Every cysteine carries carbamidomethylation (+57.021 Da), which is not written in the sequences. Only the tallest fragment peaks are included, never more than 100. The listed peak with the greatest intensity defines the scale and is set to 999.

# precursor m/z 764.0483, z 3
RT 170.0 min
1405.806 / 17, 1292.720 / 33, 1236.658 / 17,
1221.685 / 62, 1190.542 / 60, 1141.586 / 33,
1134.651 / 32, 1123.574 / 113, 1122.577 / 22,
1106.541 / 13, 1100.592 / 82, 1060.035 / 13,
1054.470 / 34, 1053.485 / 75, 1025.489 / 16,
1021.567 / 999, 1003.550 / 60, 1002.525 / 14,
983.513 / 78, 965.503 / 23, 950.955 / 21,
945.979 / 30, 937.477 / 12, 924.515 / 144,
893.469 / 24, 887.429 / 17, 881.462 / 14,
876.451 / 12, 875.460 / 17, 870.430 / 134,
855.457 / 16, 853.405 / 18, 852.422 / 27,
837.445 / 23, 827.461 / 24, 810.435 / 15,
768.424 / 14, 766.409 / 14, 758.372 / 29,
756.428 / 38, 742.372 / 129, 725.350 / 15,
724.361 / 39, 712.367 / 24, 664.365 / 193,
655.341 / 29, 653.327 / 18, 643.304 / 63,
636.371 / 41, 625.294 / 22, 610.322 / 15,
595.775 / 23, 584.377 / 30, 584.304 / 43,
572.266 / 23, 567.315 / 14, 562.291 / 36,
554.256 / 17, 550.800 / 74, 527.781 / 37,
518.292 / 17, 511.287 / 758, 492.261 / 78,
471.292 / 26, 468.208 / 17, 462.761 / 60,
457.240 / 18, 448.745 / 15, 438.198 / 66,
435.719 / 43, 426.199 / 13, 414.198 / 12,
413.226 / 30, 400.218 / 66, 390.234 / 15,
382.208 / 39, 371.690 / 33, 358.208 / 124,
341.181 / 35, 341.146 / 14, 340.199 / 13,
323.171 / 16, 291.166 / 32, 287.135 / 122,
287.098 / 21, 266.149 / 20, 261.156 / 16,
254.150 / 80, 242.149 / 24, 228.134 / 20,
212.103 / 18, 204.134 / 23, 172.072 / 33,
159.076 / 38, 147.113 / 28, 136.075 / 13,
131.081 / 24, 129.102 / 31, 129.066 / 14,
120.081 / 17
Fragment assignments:
- y1, 147.113
- y2, 204.134
- y3, 291.166
- y4, 390.234
- y5, 518.292
- y11, 1100.592
- y11(2+), 550.800
- y16(2+), 881.462
- y17(2+), 945.979
- y18(2+), 1002.525
- y19(2+), 1060.035
- b2, 172.072
- b3, 287.098
- b9, 1053.485
- b10, 1190.542
- b10(2+), 595.775
- b17(2+), 950.955
- y1-H2O, 129.102
- y12-H2O(2+), 610.322
- a9, 1025.489
- parent-NH3(3+), 758.372
- imm F, 120.081
Possible identities:
* NGDLEEIFLHPGESVIQVSGK plus a sodium ion in place of a proton (+21.982 Da), site not determined 40%
Measured neutral mass: 2289.123 Da

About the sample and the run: Sample conditions: organism: human gut microbiota; material: fecal microbes (stool). The proteins had been digested by trypsin. Tandem mass spectra were obtained on Orbitrap Fusion by means of HCD fragmentation.